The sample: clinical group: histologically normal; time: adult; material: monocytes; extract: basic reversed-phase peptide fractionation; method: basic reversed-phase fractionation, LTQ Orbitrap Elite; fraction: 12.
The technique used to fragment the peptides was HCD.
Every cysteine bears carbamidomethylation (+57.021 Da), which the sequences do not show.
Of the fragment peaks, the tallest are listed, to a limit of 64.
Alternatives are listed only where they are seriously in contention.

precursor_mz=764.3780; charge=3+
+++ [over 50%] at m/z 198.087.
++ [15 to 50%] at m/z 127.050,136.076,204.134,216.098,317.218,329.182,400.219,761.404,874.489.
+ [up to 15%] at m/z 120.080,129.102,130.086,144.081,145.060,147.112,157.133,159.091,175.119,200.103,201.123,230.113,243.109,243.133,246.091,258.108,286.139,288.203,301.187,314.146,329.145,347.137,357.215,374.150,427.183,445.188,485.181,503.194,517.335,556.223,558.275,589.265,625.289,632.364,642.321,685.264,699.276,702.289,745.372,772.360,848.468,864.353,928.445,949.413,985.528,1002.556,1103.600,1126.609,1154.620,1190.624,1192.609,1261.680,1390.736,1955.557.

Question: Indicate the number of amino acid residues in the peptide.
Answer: The peptide has 21 residues.

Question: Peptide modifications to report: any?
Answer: Yes. On the peptide: carbamylation on the N-terminus.

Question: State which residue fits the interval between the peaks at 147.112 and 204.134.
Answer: Gap: 57.022 | Match: glycine (G) | Residue mass: 57.021

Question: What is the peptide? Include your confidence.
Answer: (+43.01)-TALAQNMQEASTQLEDSLLGK
Confidence: near certain
Other candidates: none

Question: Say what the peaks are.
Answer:
- 129.102: y1-18
- 130.086: y1-17
- 145.060: b1
- 147.112: y1
- 198.087: b2-18
- 200.103: int. AQ
- 201.123: int. SL
- 204.134: y2
- 216.098: b2
- 230.113: int. TQ
- 243.109: int. QN
- 243.133: int. LE
- 246.091: int. NM
- 258.108: int. QE
- 301.187: a3
- 314.146: int. AQN
- 317.218: y3
- 329.145: int. QEA
- 329.182: b3
- 374.150: int. QNM
- 400.219: b4
- 445.188: int. AQNM
- 503.194: int. NMQE
- 517.335: y5
- 625.289: b6-17
- 632.364: y6
- 642.321: b6
- 761.404: y7
- 874.489: y8
- 985.528: y9-17
- 1002.556: y9
- 1103.600: y10
- 1190.624: y11